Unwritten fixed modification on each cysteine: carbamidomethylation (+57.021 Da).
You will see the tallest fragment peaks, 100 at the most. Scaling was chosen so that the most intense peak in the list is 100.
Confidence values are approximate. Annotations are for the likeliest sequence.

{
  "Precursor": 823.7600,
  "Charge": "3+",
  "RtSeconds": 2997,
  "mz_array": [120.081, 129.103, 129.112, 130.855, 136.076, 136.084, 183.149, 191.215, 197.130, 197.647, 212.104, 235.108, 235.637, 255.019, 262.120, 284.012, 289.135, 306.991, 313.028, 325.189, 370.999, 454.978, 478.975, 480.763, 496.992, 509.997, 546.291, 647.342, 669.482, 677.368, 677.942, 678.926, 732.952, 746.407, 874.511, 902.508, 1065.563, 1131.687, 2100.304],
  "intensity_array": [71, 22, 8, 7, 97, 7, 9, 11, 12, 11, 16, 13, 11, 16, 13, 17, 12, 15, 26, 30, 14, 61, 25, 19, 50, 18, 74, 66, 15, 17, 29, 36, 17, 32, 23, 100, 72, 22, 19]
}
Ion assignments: y6 (546.291), y7 (647.342), y8 (746.407), y10 (902.508), y11 (1065.563), b2 (212.104), b3 (325.189), y1-H2O (129.103), internal-PV (197.130), internal-SF (235.108), F immonium (120.081), Y immonium (136.076)
Peptide: NPLKATAPVSFN[Deamidated]YYGVVTGPSASK (likely, 80%); or NPLKATAPVSFNYYGVVTGPSASK as its M+1 isotope (long shot, 10%)
Protein match: BRO1 domain-containing protein BROX (BROX, Q5VW32)
Species: Homo sapiens
Neutral mass: 2468.258 Da

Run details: Sample organism: Homo sapiens. Digestion: trypsin. Note that fragmentation was by HCD.